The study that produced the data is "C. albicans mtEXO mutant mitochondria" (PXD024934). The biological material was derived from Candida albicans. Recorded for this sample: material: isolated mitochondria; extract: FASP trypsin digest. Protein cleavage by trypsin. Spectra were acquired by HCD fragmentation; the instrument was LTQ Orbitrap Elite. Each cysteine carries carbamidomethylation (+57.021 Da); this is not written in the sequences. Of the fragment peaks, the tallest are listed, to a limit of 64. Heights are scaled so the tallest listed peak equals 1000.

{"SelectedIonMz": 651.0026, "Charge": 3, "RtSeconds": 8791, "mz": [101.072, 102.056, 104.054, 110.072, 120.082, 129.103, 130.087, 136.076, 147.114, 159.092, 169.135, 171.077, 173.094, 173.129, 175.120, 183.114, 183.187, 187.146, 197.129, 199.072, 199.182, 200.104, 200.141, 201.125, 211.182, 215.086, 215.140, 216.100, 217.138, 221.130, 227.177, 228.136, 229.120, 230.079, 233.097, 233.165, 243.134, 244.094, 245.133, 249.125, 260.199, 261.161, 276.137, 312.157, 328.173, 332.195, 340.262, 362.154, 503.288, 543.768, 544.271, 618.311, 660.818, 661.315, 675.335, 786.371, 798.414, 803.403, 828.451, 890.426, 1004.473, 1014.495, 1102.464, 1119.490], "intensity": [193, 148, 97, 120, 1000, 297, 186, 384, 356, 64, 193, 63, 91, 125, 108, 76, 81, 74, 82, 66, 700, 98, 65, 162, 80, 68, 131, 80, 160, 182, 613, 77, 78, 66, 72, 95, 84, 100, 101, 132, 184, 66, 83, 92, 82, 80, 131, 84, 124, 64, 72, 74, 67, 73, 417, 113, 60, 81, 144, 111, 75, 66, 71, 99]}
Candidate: LLIMTFLDNSQGDNELK - high, 99%
Modified residues: none
Calculated mass: 1949.9768 Da
Bond coverage: 11 of 16
Residues the ladder does not order: M4-L7, N14-E15
What each peak is:
  120.082 imm F
  199.182 a2
  227.177 b2
  675.335 y6
  147.114 y1
  129.103 y1-H2O
  101.072 imm Q
  130.087 y1-NH3
  260.199 y2
  221.130 internal TF-CO
  201.125 internal LD-CO
  217.138 internal IM-CO
  102.056 imm E
  249.125 internal TF
  340.262 b3
  215.140 internal EL-CO
  503.288 y4
  786.371 y7-NH3
  890.426 y8
  245.133 internal IM
  244.094 internal NE
  1119.490 y10
  104.054 imm M
  233.165 internal FL-CO
  243.134 internal EL
  803.403 y7
  216.100 internal SQ
  229.120 internal LD
  1004.473 y9
  618.311 y5
  233.097 internal MT
  1102.464 y10-NH3
  215.086 internal MT-H2O
  261.161 internal FL
  230.079 internal DN